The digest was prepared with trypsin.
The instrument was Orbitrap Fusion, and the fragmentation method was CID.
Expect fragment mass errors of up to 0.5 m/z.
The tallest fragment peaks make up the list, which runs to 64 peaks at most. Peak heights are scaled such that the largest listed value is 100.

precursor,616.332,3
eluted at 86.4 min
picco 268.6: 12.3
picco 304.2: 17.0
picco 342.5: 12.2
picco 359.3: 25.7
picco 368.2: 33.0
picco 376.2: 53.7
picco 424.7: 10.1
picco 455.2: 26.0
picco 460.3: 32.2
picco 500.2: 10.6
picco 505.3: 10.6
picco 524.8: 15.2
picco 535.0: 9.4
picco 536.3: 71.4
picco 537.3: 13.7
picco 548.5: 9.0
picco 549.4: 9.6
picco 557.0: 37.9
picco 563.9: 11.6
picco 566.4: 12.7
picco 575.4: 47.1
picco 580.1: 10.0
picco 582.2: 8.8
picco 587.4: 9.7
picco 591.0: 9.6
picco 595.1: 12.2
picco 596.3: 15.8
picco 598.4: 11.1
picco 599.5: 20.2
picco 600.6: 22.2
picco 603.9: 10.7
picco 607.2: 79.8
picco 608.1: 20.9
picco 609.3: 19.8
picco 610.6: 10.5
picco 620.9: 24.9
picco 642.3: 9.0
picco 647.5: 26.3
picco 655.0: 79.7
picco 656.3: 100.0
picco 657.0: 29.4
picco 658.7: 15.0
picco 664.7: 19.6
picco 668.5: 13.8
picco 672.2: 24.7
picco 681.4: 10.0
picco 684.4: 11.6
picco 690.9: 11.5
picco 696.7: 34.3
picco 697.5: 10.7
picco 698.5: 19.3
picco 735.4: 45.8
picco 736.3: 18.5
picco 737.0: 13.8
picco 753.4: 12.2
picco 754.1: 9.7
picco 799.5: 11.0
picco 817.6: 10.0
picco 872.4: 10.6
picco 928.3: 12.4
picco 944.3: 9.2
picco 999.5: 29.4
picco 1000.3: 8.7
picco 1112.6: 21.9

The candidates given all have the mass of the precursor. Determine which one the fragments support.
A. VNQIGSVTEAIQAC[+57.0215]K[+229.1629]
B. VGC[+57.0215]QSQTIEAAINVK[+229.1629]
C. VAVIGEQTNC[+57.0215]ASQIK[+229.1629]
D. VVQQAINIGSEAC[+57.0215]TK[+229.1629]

A, namely VNQIGSVTEAIQAC[+57.0215]K[+229.1629]. How many b and y ions does each candidate match? 23 for A, 2 for B, 4 for C and 4 for D.

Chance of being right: 0.99
Peak identities:
376.2,y1
536.3,y2
268.6,y2 2+
607.2,y3
304.2,y3 2+
735.4,y4
368.2,y4 2+
424.7,y5 2+
460.3,y6 2+
524.8,y7 2+
575.4,y8 2+
668.5,y10 2+
696.7,y11 2+
753.4,y12 2+
817.6,y13 2+
455.2,b4
799.5,b8
999.5,b10
500.2,b10 2+
1112.6,b11
557.0,b11 2+
620.9,b12 2+
656.3,b13 2+
582.2,b6-NH3
647.5,b13-H2O 2+
610.6,parent-H2O 3+
537.3,y2 13C
608.1,y3 13C
1000.3,b10 13C